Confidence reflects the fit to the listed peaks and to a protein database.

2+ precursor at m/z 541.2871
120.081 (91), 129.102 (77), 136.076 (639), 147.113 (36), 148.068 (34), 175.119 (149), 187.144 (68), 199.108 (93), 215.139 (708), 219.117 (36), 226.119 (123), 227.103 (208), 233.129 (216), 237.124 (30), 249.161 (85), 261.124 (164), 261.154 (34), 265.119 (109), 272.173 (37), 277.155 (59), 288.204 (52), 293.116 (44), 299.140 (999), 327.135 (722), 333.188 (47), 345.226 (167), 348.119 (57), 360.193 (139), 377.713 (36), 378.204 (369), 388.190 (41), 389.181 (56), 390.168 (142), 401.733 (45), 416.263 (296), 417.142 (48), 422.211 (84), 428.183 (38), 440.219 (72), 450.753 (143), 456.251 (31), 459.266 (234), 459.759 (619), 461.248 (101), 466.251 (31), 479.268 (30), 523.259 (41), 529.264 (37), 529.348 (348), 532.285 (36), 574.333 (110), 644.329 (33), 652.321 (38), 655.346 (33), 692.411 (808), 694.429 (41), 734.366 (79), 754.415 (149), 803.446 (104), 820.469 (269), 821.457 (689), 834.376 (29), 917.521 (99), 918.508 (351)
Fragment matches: 136.076: imm. Y; 175.119: y1; 199.108: int PQ(+0.98)-CO; 227.103: int PQ(+0.98); 233.129: a2; 249.161: int YL-CO; 261.124: b2; 265.119: int Q(+0.98)Y-CO; 277.155: int YL; 288.204: y2; 293.116: int Q(+0.98)Y; 345.226: y3; 390.168: b3; 416.263: y4; 459.759: y8²⁺; 529.348: y5; 532.285: p-H2O²⁺; 692.411: y6; 821.457: y7; 918.508: y8
Best match: YPQ(+0.98)YLAGIR
Certainty: confident, 99%
Modifications: deamidation on Q3 | Theoretical neutral mass: 1080.5604 Da | Matched intensity: 48% | Bond coverage: 8 of 8 | Protein: Adenosylhomocysteinase (ahcy-1, P27604) | Location: 145-153 | Species: Caenorhabditis elegans | Precursor neutral mass: 1080.560 Da

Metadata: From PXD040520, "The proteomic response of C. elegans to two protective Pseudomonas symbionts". The analysed material came from Caenorhabditis elegans. About 1,500 worms per replicate were lysed with SDS/guanidinium buffer, sonicated with glass beads, reduced, alkylated and digested by SP3. Label-free DDA HCD nanoLC-MS/MS used a 2 h gradient on a 50 cm C18 column with an Orbitrap Fusion Lumos. Conditions of this sample: material: whole body; genotype: wild type; treatment: Escherichia coli OP50 (control); time: 12 h post L4 (young adult); medium: peptone-free medium plates. Proteolysis: trypsin. Fragmentation was carried out by HCD, with Orbitrap Fusion Lumos as the instrument.